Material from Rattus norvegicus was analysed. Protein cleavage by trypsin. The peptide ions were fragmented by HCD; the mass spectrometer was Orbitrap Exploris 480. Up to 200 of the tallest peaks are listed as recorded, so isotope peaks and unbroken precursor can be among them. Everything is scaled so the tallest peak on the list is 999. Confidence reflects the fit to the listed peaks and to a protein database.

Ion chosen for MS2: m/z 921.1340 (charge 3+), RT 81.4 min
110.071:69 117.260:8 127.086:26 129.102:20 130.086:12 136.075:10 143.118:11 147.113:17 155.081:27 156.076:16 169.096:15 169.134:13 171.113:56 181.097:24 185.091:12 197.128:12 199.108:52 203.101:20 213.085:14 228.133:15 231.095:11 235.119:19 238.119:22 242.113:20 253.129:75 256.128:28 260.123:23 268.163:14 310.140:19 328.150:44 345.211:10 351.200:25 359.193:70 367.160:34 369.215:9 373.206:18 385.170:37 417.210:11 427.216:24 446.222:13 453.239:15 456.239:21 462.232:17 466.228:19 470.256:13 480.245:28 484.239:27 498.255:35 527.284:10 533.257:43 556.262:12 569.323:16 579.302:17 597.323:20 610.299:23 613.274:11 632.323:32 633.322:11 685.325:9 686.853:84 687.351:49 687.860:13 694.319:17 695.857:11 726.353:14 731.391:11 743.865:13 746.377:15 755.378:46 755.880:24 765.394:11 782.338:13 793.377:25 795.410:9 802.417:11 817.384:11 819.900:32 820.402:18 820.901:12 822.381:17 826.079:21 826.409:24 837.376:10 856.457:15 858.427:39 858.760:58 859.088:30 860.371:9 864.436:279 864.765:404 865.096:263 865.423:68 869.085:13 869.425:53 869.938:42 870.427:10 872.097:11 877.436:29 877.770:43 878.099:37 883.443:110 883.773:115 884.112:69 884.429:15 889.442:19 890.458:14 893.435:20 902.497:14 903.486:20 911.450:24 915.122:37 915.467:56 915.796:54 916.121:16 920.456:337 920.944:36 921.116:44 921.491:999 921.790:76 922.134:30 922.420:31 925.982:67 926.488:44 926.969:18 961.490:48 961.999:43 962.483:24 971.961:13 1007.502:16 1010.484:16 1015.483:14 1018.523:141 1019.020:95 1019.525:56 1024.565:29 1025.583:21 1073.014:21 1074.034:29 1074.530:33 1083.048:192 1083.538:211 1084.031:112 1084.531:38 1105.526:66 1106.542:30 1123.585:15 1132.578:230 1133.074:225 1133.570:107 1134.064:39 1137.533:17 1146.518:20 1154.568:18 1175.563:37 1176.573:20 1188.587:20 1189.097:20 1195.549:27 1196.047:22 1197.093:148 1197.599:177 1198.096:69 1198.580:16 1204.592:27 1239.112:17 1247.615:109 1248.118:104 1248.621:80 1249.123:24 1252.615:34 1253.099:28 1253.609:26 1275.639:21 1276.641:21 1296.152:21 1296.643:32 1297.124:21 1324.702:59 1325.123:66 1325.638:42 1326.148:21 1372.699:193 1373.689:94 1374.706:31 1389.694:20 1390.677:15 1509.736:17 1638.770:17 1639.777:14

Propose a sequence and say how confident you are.
IGPTEVENALVEHPAVSESAVVSSPDK (prob. 0.99)

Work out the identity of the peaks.
110.071 = imm. H, 127.086 = GP-CO internal, 129.102 = y1-H2O, 130.086 = y1-NH3, 143.118 = a2, 147.113 = y1, 155.081 = GP internal, 169.096 = PA internal, 171.113 = b2, 181.097 = PT-H2O internal, 185.091 = SP internal, 199.108 = PT internal, 203.101 = TE-CO internal, 213.085 = PD internal, 231.095 = TE internal, 235.119 = HP internal, 238.119 = GPT-H2O internal, 256.128 = GPT internal, 268.163 = b3, 310.140 = PTE-H2O internal, 328.150 = PTE internal, 351.200 = b4-H2O, 359.193 = y3, 369.215 = b4, 373.206 = VVSS internal, 385.170 = GPTE internal, 427.216 = PTEV internal, 446.222 = y4, 470.256 = a5, 480.245 = b5-H2O, 484.239 = PAVSE internal, 498.255 = b5, 533.257 = y5, 556.262 = PTEVE internal, 579.302 = b6-H2O, 597.323 = b6, 632.323 = y6, 633.322 = y6 isotope, 686.853 = y14^2+, 687.351 = y14^2+ isotope, 726.353 = b7, 731.391 = y7, 743.865 = b14^2+, 746.377 = y15-H2O^2+, 755.378 = y15^2+, 755.880 = y15^2+ isotope, 802.417 = y8, 819.900 = y16^2+, 820.402 = y16^2+ isotope, 820.901 = y16^2+ 2nd isotope, 822.381 = b8-H2O, 864.436 = y25^3+, 864.765 = y25^3+ isotope, 865.096 = y25^3+ 2nd isotope, 865.423 = y25^3+ 3rd isotope, 869.425 = y17^2+, 883.443 = y26^3+, 883.773 = y26^3+ isotope, 884.112 = y26^3+ 2nd isotope, 893.435 = b9-H2O, 911.450 = b9, 915.122 = precursor-H2O^3+, 925.982 = y18^2+, 926.488 = y18^2+ isotope, 961.490 = y19^2+, 961.999 = y19^2+ isotope, 971.961 = b19-NH3^2+, 1007.502 = b10-NH3, 1018.523 = y10, 1019.525 = y10 isotope, 1074.034 = y21-H2O^2+, 1074.530 = y21-H2O^2+ isotope, 1083.048 = y21^2+, 1105.526 = y11, 1123.585 = b11, 1132.578 = y22^2+, 1133.074 = y22^2+ isotope, 1133.570 = y22^2+ 2nd isotope, 1134.064 = y22^2+ 3rd isotope, 1188.587 = y23-NH3^2+, 1189.097 = y23-NH3^2+ isotope, 1197.093 = y23^2+, 1197.599 = y23^2+ isotope, 1198.096 = y23^2+ 2nd isotope, 1204.592 = y12, 1239.112 = y24-NH3^2+, 1247.615 = y24^2+, 1248.118 = y24^2+ isotope, 1248.621 = y24^2+ 2nd isotope, 1249.123 = y24^2+ 3rd isotope, 1252.615 = b12, 1253.609 = b12 isotope, 1275.639 = y13, 1276.641 = y13 isotope, 1296.152 = y25^2+, 1296.643 = y25^2+ isotope, 1372.699 = y14, 1389.694 = b13, 1509.736 = y15, 1638.770 = y16, 1639.777 = y16 isotope